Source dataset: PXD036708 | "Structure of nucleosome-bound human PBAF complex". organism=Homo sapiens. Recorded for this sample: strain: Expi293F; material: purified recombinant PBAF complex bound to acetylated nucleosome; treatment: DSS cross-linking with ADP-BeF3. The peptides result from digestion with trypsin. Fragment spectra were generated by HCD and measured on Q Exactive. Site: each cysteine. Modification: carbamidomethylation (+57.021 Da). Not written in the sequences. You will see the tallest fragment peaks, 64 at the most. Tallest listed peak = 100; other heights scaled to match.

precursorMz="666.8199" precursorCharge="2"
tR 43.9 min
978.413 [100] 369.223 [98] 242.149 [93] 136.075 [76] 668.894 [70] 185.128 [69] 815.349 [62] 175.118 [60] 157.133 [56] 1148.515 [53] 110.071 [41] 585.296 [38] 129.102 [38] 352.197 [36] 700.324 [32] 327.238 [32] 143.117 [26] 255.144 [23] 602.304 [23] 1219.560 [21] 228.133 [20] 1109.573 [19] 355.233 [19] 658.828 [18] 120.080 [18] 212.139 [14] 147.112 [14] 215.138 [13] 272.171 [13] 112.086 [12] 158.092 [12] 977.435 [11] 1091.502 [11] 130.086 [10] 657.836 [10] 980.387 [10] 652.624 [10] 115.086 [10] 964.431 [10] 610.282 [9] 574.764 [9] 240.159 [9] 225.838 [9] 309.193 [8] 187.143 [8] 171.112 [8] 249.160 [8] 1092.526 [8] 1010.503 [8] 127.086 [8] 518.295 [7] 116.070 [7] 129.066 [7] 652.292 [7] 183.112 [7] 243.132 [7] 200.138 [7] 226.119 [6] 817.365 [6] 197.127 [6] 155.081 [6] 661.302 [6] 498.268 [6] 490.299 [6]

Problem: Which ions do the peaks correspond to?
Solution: 175.12 is y1; 272.17 is y2; 369.22 is y3; 498.27 is y4; 585.30 is y5; 700.32 is y6; 815.35 is y7; 978.41 is y8; 1091.50 is y9; 1148.52 is y10; 574.76 is y10^2; 1219.56 is y11; 610.28 is y11^2; 185.13 is b2; 242.15 is b3; 355.23 is b4; 518.30 is b5; 964.43 is b9; 158.09 is y1-NH3; 255.14 is y2-NH3; 352.20 is y3-NH3; 817.37 is b8-H2O; 157.13 is a2; 327.24 is a4; 490.30 is a5; 129.07 is internal-AG; 143.12 is internal-GL-CO; 171.11 is internal-GL; 112.09 is immonium R-NH3; 136.08 is immonium Y

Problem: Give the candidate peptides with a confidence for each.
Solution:
1. IAGLYN(deam)DSEPPR - 0.99

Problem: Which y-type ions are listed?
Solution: y1, y2, y3, y4, y5, y6, y7, y8, y9, y10 and y11.

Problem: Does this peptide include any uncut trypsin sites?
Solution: None.

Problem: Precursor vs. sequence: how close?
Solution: Calculation gives m/z 666.8251, hence an error of -7.9 ppm.